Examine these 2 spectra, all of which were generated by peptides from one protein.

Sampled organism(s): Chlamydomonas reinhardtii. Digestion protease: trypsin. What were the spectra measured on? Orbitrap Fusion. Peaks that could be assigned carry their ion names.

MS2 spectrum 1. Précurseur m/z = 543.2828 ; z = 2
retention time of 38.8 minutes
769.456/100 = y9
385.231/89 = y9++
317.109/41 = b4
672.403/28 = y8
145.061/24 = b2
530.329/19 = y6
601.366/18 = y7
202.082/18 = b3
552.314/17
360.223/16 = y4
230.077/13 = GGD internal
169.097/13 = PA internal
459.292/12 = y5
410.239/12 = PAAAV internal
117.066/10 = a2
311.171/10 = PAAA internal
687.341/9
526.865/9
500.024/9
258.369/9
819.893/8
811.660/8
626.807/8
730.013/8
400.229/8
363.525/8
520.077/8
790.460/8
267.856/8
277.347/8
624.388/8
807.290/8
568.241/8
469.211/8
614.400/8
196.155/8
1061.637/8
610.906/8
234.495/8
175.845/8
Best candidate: SGGDPAAAVAAAK
Estimated confidence: 0.99

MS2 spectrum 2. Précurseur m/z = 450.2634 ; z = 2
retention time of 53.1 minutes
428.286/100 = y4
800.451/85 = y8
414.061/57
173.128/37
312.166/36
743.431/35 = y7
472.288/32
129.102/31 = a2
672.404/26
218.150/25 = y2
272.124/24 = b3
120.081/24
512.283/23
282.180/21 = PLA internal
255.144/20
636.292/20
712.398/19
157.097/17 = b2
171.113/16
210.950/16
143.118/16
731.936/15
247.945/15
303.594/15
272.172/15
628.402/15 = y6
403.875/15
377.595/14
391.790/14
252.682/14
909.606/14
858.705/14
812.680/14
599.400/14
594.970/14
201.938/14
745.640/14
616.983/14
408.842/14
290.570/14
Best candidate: VGDSLPLAK
Estimated confidence: 0.99

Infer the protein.
Uncharacterized protein (CHLRE_08g360050v5, A0A2K3DGE0).

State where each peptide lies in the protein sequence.
VGDSLPLAK (626-634), SGGDPAAAVAAAK (811-823).

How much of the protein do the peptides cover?
Sequence coverage: 22/1279 residues, 2%.